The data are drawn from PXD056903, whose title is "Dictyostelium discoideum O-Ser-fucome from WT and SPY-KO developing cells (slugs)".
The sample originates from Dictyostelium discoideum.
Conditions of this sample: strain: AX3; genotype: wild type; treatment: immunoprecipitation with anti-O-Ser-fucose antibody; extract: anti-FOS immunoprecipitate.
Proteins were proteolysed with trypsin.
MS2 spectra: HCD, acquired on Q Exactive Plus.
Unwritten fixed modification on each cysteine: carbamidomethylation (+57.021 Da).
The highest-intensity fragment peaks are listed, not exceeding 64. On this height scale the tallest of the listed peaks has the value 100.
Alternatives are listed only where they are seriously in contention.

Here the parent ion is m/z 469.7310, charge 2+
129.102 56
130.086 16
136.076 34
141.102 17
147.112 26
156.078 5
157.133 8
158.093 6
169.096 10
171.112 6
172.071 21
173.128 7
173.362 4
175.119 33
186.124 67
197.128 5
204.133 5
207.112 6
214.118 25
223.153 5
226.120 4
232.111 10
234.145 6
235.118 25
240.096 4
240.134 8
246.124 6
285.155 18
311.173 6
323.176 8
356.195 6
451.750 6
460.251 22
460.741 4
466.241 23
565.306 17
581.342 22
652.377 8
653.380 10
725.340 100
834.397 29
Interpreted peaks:
175.119	y1 +R
466.241	y3 +YQ
565.306	y4 +V
725.340	y5 +C
214.118	b2 +NV
158.093	y1-NH3
186.124	a2
136.076	Y immonium
Possible identities:
#1 NVCVYQR - good
Modifications: only the fixed ones | Chemical formula: C39H63N13O12S | Matched intensity: 43% | Bond coverage: 4 of 6 | From protein: Asparagine--tRNA ligase, cytoplasmic (asnS1, Q554D9) | Protein positions: 640-646 | Organism: Dictyostelium discoideum | Precursor neutral mass: 937.447 Da | Order taken from the database: N1-V2, Y5-Q6
Further peaks fit a co-eluting peptide: NGLAPHLSK (2+, m/z 468.77): y1 147.112, b2 172.071, y2 234.145, b3 285.155, b4 356.195, y5 581.342, y6 652.377